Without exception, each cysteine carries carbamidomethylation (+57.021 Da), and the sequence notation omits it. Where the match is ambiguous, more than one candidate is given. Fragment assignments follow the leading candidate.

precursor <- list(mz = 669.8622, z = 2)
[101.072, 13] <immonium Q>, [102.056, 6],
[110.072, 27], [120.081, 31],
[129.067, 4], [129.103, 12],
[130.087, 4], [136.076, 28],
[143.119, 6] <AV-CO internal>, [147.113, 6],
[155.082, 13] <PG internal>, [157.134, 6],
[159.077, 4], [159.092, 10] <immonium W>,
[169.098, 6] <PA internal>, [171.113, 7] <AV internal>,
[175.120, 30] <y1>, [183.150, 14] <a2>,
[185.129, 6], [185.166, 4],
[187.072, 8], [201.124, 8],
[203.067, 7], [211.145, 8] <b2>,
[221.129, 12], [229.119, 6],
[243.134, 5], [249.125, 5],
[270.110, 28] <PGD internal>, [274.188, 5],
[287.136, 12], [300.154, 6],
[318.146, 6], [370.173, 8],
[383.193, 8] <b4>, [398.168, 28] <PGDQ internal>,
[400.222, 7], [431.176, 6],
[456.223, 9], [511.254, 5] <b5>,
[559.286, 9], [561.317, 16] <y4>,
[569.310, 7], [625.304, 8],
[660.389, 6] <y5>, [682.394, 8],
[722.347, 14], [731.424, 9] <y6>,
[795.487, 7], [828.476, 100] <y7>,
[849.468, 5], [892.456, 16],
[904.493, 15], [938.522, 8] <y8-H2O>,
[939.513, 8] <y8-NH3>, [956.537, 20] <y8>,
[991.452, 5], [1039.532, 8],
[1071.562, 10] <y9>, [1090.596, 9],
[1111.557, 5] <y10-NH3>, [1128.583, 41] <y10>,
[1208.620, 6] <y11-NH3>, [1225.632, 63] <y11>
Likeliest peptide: LPGDQPAVSWLR [99%]
Calculated monoisotopic mass: 1337.7092 Da; Bond coverage: 9 of 11; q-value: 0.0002; Protein match: DNA primase/polymerase bifunctional N-terminal domain-containing protein (SRIMR7_29540, A0ABY3Z9T8); Location: 196-207; Neutral mass: 1337.710 Da; Order not shown by the fragments: S9-L11

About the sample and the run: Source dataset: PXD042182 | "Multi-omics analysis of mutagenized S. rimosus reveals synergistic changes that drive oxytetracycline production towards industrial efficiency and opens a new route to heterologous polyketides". The sample is from Streptomyces rimosus subsp. rimosus. Sample conditions: material: cells. Protein cleavage by trypsin. Spectra from Q Exactive HF. The peak lists were processed by MaxQuant, which moves fragments of known charge to their 1+ m/z.